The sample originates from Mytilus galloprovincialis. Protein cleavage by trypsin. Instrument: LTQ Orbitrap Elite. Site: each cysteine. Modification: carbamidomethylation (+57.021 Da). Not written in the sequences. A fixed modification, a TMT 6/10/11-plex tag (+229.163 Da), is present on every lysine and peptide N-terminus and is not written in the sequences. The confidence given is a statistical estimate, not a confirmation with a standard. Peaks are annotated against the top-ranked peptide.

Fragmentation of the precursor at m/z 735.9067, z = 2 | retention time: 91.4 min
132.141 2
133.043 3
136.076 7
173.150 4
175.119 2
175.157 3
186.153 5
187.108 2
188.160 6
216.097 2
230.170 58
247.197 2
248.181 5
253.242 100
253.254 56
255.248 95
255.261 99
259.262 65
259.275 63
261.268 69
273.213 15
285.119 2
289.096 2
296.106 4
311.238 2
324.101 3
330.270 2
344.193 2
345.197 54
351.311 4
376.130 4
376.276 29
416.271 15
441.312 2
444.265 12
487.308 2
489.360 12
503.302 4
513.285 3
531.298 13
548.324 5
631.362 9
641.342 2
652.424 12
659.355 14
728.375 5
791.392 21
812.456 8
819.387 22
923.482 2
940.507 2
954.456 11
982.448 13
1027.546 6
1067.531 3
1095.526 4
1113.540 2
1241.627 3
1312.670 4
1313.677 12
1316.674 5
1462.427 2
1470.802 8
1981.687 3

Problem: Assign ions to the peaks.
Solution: 376.276 is y1+; 489.360 is y2+; 652.424 is y3+; 812.456 is y4+; 940.507 is y5+; 1027.546 is y6+; 345.197 is b1+; 444.265 is b2+; 531.298 is b3+; 659.355 is b4+; 819.387 is b5+; 982.448 is b6+; 1095.526 is b7+; 923.482 is y5-NH3+; 513.285 is b3-H2O+; 641.342 is b4-H2O+; 416.271 is a2+; 503.302 is a3+; 631.362 is a4+; 791.392 is a5+; 954.456 is a6+; 1470.802 is precursor+; 376.130 is internal SQC; 133.043 is C(cam) immonium; 136.076 is Y immonium; 230.170 is cleaved tag

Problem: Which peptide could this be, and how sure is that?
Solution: {"DVSQCYIK": "high"}

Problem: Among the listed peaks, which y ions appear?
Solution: y1, y2, y3, y4, y5 and y6.